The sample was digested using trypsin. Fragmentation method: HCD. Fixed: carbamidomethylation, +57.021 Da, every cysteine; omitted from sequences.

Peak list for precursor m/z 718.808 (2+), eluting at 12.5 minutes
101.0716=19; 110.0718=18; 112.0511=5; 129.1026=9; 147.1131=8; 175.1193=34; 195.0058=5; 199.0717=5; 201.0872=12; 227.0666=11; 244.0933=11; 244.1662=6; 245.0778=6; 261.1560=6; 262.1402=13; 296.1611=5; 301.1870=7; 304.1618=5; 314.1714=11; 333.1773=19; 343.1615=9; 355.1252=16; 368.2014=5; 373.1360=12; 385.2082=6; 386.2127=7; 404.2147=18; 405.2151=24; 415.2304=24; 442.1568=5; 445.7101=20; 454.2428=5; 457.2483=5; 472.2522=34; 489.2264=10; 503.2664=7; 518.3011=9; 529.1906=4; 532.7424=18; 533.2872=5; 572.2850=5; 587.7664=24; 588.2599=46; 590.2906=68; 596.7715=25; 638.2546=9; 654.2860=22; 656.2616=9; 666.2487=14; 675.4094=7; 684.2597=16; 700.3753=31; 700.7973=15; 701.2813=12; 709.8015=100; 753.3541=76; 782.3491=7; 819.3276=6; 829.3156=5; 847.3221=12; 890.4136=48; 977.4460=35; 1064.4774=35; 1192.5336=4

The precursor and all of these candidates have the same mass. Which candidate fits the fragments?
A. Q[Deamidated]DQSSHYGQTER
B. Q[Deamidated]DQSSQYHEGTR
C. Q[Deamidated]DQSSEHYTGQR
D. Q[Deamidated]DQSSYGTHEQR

Q[Deamidated]DQSSHYGQTER, candidate A. Matches (b and y ions) = 17 for A, 12 for B, 12 for C and 12 for D.

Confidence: 0.99
Fragment ions: parent-H2O²⁺ 709.8015, y6 753.3541, y5 590.2906, y7 890.4136, y10-NH3²⁺ 588.2599, y9 1064.4774, y8 977.4460, y1 175.1193, y10²⁺ 596.7715, y10-H2O²⁺ 587.7664, y11²⁺ 654.2860, y7²⁺ 445.7101, Imm-Q 101.0716, Imm-H 110.0718, y9²⁺ 532.7424, b6 684.2597, b3-H2O 355.1252, b6-H2O 666.2487, b7 847.3221, b3 373.1360, DQ internal 244.0933, b2-H2O 227.0666, y8²⁺ 489.2264, a6 656.2616, a7 819.3276, b2 245.0778, b4-H2O 442.1568, y5-H2O 572.2850, b7-H2O 829.3156, y2 304.1618, y10 1192.5336, b5-H2O 529.1906